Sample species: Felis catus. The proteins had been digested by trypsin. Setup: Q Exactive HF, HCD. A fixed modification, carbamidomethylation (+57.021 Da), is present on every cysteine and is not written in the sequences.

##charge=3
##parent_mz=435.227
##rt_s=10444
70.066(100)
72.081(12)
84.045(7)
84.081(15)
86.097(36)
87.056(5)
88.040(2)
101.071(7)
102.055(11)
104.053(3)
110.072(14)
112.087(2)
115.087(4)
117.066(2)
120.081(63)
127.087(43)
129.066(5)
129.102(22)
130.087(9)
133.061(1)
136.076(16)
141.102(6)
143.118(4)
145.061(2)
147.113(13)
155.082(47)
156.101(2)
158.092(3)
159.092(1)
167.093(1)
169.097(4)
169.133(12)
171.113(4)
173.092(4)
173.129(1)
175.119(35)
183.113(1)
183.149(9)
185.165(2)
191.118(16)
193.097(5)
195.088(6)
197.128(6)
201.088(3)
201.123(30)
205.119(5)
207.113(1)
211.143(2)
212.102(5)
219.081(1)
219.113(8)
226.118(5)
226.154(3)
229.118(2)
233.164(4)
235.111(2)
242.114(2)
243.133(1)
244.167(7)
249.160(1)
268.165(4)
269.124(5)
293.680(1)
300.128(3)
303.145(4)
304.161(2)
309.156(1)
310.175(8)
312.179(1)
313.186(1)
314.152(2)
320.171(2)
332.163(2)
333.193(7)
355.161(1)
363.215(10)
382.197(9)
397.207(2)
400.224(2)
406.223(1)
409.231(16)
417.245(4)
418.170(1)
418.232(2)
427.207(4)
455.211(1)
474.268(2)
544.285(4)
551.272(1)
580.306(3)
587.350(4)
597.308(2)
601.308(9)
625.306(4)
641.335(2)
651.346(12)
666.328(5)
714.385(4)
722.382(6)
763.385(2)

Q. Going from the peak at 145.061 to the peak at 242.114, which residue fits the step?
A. Here the gap is 97.053, a match for proline (P) with its residue mass of 97.053.

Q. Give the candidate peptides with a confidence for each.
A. SGPVAEPGAEPHR
Reliability: probable
Also possible: none in contention

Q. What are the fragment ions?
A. 70.066 Imm-P | 175.119 y1+ | 409.231 y3+ | 110.072 Imm-H | 72.081 Imm-V | 102.055 Imm-E | 382.197 y7++ | 84.045 Imm-E-H2O | 205.119 y3++ | 666.328 y6+ | 226.118 PGA internal | 268.165 PVA internal | 158.092 y1-NH3+ | 112.087 Imm-R-NH3 | 242.114 b3+ | 145.061 b2+ | 763.385 y7+ | 117.066 a2+ | 397.207 PVAE internal | 355.161 AEPG internal | 312.179 y2+